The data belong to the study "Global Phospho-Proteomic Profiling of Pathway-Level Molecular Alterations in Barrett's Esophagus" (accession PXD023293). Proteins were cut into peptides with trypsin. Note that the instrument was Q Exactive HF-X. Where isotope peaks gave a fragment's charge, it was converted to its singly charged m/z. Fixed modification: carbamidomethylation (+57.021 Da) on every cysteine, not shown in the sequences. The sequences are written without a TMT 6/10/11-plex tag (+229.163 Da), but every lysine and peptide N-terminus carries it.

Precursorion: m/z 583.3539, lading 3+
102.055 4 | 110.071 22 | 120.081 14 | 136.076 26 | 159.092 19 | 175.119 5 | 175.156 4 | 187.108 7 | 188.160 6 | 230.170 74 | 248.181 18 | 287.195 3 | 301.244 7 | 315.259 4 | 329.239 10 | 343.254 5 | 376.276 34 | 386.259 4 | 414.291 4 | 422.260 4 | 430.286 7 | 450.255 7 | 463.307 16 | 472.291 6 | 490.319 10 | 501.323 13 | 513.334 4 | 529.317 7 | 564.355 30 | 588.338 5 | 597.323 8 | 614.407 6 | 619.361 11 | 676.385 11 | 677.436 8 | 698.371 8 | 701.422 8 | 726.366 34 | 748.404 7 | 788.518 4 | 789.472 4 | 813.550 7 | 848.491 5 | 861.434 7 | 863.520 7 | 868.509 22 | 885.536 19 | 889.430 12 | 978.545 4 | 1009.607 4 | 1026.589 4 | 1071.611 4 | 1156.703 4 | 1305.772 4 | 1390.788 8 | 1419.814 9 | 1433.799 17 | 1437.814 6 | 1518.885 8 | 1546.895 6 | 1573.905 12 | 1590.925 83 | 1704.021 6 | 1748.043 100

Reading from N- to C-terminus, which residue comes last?
K, lysine.

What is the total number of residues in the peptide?
11 residues.

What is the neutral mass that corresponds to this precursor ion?
Subtract 1.00728 from the m/z and multiply the result by 3: 1747.040 Da.

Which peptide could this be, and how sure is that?
VTALRDWITSK
Chance of being right: 0.99

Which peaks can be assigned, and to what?
376.276 = y1, 463.307 = y2, 564.355 = y3, 677.436 = y4, 863.520 = y5, 978.545 = y6, 1419.814 = y10, 329.239 = b1, 430.286 = b2, 501.323 = b3, 614.407 = b4, 885.536 = b6, 1071.611 = b7, 868.509 = b6-NH3, 301.244 = a1, 1748.043 = parent, 159.092 = imm W, 230.170 = intact tag

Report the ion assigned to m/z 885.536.
The m/z 885.536 peak is b6, meaning the first 6 residues (VTALRD), charge 1+.

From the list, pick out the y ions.
y1, y2, y3, y4, y5, y6 and y10.